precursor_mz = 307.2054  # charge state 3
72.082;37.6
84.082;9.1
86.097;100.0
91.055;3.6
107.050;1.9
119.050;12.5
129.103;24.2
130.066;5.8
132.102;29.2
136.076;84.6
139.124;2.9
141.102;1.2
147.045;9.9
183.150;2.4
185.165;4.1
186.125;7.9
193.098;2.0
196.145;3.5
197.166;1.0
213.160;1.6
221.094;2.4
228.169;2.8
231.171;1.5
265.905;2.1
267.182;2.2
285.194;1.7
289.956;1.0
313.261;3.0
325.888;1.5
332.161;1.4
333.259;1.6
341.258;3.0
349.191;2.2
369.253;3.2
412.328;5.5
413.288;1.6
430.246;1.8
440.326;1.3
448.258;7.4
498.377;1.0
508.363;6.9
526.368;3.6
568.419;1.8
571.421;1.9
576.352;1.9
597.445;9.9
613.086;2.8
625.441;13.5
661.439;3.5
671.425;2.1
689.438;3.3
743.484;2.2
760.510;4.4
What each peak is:
L/I immonium	86.10
Y immonium	136.08
V immonium	72.08
y1	132.10
K-NH3 immonium	84.08
GK internal	186.13
b4	448.26
a6	661.44
b6	689.44
VKL internal	341.26
y4-NH3^2+	228.17
b2	221.09
b3	349.19
b6-H2O	671.43
a2	193.10
b5	576.35
y5	571.42
b4-H2O	430.25
GKV internal	285.19
y2-H2O	213.16
GKVK internal	413.29
y2	231.17
b3-NH3	332.16
VKLV internal	440.33
Rank 1: YGKVKLVL
Estimated probability: 0.99
PTMs: none
Mass error: +4.5 ppm
Cleavages seen: 6 of 7
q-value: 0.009
Protein match: General transcription and DNA repair factor IIH helicase/translocase subunit XPB (ERCC3, P19447)
Location: 163-170
Species: Homo sapiens
Measured neutral mass: 918.594 Da
Stretches of unproven order: Y1-G2

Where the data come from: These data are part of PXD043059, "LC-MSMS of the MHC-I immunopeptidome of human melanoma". The specimen is from Homo sapiens. Sample details: extract: MHC class I immunoprecipitated peptides. The spectra come from peptides that were not subjected to protease digestion. Which instrument? orbitrap.